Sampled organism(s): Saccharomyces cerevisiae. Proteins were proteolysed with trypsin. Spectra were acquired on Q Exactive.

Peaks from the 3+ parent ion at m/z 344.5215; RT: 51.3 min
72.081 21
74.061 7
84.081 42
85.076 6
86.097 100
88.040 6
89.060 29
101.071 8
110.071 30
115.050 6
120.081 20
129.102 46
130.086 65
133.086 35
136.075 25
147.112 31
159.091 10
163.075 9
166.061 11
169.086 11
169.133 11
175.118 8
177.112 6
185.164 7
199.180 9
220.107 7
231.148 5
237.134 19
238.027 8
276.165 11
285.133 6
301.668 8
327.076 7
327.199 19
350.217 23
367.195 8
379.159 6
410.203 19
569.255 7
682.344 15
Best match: LVHLSN(deam)GYK (prob. 0.95)
Mods: deamidation on N6
Molecular formula: C47H74N12O14
Monoisotopic mass: 1030.5447 Da
Bond coverage: 5 of 8
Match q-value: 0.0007
Protein match: Fatty acid synthase subunit beta (FAS1, P07149)
Residues: 1350-1358
Organism: Saccharomyces cerevisiae
Measured neutral mass: 1030.543 Da
Order not fixed by the main ion series: L1-V2, S5-N6, G7-Y8
Interpreted peaks: y1 at 147.112, y1^2+ at 74.061, y3 at 367.195, y5 at 569.255, y5^2+ at 285.133, y6 at 682.344, y7^2+ at 410.203, b3 at 350.217, y1-18 at 129.102, y1-17 at 130.086, a2 at 185.164, int(VH) at 237.134, imm V at 72.081, imm K-17 at 84.081, imm L/I at 86.097, imm H at 110.071, imm Y at 136.075